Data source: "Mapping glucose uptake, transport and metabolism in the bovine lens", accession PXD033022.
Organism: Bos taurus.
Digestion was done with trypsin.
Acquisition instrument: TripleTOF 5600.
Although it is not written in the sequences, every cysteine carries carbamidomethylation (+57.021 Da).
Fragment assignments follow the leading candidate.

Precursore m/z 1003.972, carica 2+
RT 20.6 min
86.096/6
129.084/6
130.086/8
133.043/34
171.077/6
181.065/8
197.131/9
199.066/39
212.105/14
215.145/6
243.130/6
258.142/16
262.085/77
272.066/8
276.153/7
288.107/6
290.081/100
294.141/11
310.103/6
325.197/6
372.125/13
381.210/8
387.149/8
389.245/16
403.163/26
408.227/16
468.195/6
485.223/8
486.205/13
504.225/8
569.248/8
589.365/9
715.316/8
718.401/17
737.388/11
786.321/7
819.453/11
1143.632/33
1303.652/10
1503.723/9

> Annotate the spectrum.
m/z 276.15: y2 +EK
m/z 389.25: y3 +L
m/z 589.37: y5 +SL
m/z 718.40: y6 +E
m/z 819.45: y7 +T
m/z 1143.63: y10 +PNL
m/z 1303.65: y11 +C
m/z 1503.72: y13 +AE
m/z 290.08: b2 +CE
m/z 403.16: b3 +L
m/z 130.09: y1-NH3
m/z 258.14: y2-H2O
m/z 272.07: b2-H2O
m/z 486.21: b4-H2O
m/z 133.04: a1
m/z 262.09: a2
m/z 212.11: int. PN
m/z 485.22: int. CPNL
m/z 86.10: imm L/I

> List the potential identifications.
CELTAECPNLTESLLEK (0.99)

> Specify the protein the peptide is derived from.
Beta-crystallin B3 (CRYBB3, P19141), residues 39 to 55.

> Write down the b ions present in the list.
b2 and b3.

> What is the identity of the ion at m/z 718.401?
The m/z 718.401 peak is y6, meaning the last 6 residues (ESLLEK), charge 1+.

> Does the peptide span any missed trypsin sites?
None were missed.